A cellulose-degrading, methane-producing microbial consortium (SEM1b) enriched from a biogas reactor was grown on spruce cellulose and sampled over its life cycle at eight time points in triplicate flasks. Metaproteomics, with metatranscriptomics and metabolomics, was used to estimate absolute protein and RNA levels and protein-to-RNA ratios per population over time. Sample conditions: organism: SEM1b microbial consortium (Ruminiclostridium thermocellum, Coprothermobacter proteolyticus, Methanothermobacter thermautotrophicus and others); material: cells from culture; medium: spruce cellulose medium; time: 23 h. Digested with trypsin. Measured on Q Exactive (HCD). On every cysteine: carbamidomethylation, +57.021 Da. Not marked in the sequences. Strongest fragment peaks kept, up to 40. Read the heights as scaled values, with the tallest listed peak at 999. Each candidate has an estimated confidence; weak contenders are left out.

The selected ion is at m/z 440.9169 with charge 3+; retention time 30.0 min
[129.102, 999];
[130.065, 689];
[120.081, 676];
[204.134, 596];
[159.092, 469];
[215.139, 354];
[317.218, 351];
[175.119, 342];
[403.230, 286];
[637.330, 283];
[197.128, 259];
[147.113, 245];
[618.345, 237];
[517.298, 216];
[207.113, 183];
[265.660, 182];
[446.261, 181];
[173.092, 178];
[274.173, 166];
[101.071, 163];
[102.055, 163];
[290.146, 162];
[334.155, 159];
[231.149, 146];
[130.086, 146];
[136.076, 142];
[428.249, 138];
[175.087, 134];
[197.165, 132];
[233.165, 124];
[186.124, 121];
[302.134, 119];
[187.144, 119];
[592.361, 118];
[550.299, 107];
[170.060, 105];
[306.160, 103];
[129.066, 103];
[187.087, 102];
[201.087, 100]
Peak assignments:
147.113 → y1
204.134 → y2
317.218 → y3
446.261 → y4
517.298 → y5
618.345 → y6
129.102 → y1-H2O
130.086 → y1-NH3
428.249 → y4-H2O
186.124 → b3-H2O++
550.299 → b9-H2O++
302.134 → int. TAE
101.071 → Imm-Q
102.055 → Imm-E
120.081 → Imm-F
159.092 → Imm-W
Ranked matches:
  KIFWQTAELGK, 0.99
PTMs: none | Molecular formula: C63H97N15O16 | Precursor mass error: +3.9 ppm | Explained intensity: 51% | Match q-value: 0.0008 | Species: Acetivibrio thermocellus | Measured neutral mass: 1319.729 Da